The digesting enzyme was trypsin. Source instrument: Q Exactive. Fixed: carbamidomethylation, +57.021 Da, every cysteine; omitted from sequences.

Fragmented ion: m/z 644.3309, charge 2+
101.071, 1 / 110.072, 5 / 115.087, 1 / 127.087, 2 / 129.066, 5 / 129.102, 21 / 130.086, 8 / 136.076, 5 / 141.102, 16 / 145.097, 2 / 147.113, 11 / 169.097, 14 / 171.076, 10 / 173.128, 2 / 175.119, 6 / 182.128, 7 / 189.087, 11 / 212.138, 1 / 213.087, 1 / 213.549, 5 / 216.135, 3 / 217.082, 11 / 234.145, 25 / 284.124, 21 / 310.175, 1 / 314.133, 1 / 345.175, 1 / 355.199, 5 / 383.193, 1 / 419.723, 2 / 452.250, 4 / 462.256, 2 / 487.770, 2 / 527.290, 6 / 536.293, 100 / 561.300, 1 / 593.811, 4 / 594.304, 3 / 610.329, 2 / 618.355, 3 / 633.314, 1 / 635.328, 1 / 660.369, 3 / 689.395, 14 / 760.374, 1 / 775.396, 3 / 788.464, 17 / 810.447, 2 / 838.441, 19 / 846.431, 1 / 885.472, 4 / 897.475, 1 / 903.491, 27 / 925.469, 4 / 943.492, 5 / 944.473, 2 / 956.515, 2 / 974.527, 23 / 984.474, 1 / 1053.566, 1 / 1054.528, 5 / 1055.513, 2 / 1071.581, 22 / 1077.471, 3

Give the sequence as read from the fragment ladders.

Precursor m/z = 644.3309, charge = 2+, neutral mass = 1286.647 Da.

y ions in order from the C-terminus, measured from water plus a proton (19.018):
y1 147.113: +128.095 = K
y2 234.145: +87.032 = S
y4 462.256: +228.111 = a gap that may be D + L/I, or E + V, or M + P (this step gives no order)
y5 618.355: +156.099 = R
y6 689.395: +71.040 = A
y7 788.464: +99.069 = V
y8 903.491: +115.027 = D
y9 974.527: +71.036 = A
y10 1071.581: +97.054 = P
Last y ion to whole peptide (MH+): 216.07 = a gap that may be D + T, or E + S (this step gives no order)

b series, read from the N-terminus, starting from a proton (1.007):
b2 217.082: +216.075 = a gap that may be D + T, or E + S (this step gives no order)
b3 314.133: +97.051 = P
b? 925.469: +611.336 = a gap of unknown composition
b? 1054.528: +129.059 = E
End of the b ladder to MH+ - H2O: 215.12 = a gap that may be K + S (this step gives no order)

Across the two ladders, b 925.469 to the complement of y 462.256: 99.06 = V

That gives [216.075]PADVARVESK; these steps do not settle the rest.

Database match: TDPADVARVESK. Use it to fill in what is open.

Gap 216.075 -> TD (216.075)
The whole peptide comes to 1286.647 Da, against 1286.647 measured.

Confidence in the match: 0.99
Fragment ions:
| m/z | ion |
|---|---|
| 147.113 | y1 |
| 234.145 | y2 |
| 462.256 | y4 |
| 618.355 | y5 |
| 689.395 | y6 |
| 788.464 | y7 |
| 903.491 | y8 |
| 452.250 | y8 2+ |
| 974.527 | y9 |
| 487.770 | y9 2+ |
| 1071.581 | y10 |
| 536.293 | y10 2+ |
| 593.811 | y11 2+ |
| 217.082 | b2 |
| 314.133 | b3 |
| 925.469 | b9 |
| 1054.528 | b10 |
| 129.102 | y1-H2O |
| 130.086 | y1-NH3 |
| 216.135 | y2-H2O |
| 345.175 | y3-H2O |
| 885.472 | y8-H2O |
| 956.515 | y9-H2O |
| 1053.566 | y10-H2O |
| 527.290 | y10-H2O 2+ |
| 189.087 | a2 |
| 897.475 | a9 |
| 635.328 | prec-H2O 2+ |
| 141.102 | PA-CO internal |
| 169.097 | PA internal |
| 213.087 | DP internal |
| 284.124 | DPA internal |
| 383.193 | PADV internal |
| 610.329 | PADVAR internal |